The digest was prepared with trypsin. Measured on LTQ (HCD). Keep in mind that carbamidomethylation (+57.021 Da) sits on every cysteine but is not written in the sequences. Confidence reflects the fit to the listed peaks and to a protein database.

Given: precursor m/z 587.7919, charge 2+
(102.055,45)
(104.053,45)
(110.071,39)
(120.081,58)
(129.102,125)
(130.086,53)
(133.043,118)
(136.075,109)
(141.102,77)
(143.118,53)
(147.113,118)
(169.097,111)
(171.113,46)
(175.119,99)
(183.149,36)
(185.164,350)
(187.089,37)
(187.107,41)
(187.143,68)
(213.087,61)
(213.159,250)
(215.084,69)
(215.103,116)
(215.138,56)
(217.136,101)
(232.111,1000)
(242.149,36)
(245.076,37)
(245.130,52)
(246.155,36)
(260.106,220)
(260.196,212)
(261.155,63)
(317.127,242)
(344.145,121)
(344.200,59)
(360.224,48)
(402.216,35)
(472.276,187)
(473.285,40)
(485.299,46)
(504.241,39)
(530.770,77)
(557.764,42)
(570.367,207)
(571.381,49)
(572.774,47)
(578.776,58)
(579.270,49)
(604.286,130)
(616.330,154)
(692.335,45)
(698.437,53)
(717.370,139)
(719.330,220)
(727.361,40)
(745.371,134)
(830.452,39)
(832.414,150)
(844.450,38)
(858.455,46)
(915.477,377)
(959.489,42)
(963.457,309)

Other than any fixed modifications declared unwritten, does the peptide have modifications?
No, there is none to report.

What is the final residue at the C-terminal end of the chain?
K (lysine).

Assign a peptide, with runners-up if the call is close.
#1 CVGLEGSPDLK (prob. 0.99)

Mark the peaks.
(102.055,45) imm E
(104.053,45) n/a
(110.071,39) n/a
(120.081,58) n/a
(129.102,125) y1-H2O
(130.086,53) y1-NH3
(133.043,118) a1
(136.075,109) n/a
(141.102,77) n/a
(143.118,53) internal-GL-CO
(147.113,118) y1
(169.097,111) n/a
(171.113,46) internal-GL
(175.119,99) n/a
(183.149,36) n/a
(185.164,350) n/a
(187.089,37) n/a
(187.107,41) n/a
(187.143,68) n/a
(213.087,61) internal-PD
(213.159,250) n/a
(215.084,69) n/a
(215.103,116) n/a
(215.138,56) n/a
(217.136,101) n/a
(232.111,1000) a2
(242.149,36) n/a
(245.076,37) n/a
(245.130,52) n/a
(246.155,36) n/a
(260.106,220) b2
(260.196,212) y2
(261.155,63) n/a
(317.127,242) b3
(344.145,121) n/a
(344.200,59) n/a
(360.224,48) n/a
(402.216,35) n/a
(472.276,187) y4
(473.285,40) n/a
(485.299,46) n/a
(504.241,39) n/a
(530.770,77) n/a
(557.764,42) n/a
(570.367,207) n/a
(571.381,49) n/a
(572.774,47) n/a
(578.776,58) n/a
(579.270,49) n/a
(604.286,130) n/a
(616.330,154) y6
(692.335,45) n/a
(698.437,53) n/a
(717.370,139) n/a
(719.330,220) n/a
(727.361,40) y7-H2O
(745.371,134) y7
(830.452,39) n/a
(832.414,150) n/a
(844.450,38) n/a
(858.455,46) y8
(915.477,377) y9
(959.489,42) n/a
(963.457,309) n/a

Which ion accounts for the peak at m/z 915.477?
The ion observed at m/z 915.477 is y9. It represents the last 9 residues (GLEGSPDLK), charge 1+.

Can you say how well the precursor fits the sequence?
Calculation gives m/z 587.7923, hence an error of -0.6 ppm.

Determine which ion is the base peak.
Assignment for m/z 232.111: a2, i.e. the first 2 residues (CV), charge 1+, minus CO.